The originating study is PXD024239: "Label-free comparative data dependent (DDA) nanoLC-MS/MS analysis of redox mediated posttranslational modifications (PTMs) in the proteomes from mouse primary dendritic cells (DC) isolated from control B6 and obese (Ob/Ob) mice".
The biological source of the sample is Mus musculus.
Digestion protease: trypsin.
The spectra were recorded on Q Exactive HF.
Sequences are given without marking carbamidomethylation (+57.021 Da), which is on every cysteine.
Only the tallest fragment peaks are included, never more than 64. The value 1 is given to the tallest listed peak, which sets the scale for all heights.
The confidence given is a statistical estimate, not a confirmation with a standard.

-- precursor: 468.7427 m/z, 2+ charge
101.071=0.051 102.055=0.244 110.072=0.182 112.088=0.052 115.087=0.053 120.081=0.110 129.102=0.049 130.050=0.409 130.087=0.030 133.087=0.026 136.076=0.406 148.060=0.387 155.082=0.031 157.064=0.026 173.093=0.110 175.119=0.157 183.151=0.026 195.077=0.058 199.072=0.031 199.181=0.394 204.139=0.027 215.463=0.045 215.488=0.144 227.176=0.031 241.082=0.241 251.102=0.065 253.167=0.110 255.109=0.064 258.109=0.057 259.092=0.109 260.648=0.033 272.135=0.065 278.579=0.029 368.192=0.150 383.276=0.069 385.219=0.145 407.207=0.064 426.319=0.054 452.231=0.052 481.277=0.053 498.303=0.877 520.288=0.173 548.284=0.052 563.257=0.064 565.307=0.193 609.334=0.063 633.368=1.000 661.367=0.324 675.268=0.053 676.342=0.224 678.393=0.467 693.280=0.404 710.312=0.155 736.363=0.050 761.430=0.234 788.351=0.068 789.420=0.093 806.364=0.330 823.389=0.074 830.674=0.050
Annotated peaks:
  633.37 a(5)
  498.30 b(4)
  130.05 y(1)-H2O
  136.08 imm(Y)
  693.28 y(5)-NH3
  199.18 a(2)
  148.06 y(1)
  806.36 y(6)-NH3
  661.37 b(5)
  102.06 imm(E)
  761.43 a(6)
  710.31 y(5)
  385.22 int(LRD)
  259.09 y(2)-NH3
  789.42 b(6)
  823.39 y(6)
  383.28 b(3)
  272.14 int(RD)
  563.26 int(RDYQ)
  258.11 y(2)-H2O
  481.28 b(4)-NH3
  548.28 int(LRDY)
  112.09 imm(R-NH3)
  101.07 imm(Q)
  227.18 b(2)
Best match: LLRDYQE
Posterior probability: 0.99
Not ruled out: none close
Backbone bonds with an ion: 6 of 6; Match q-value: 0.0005; Specificity: one end was not made by the enzyme; Order taken from the database: none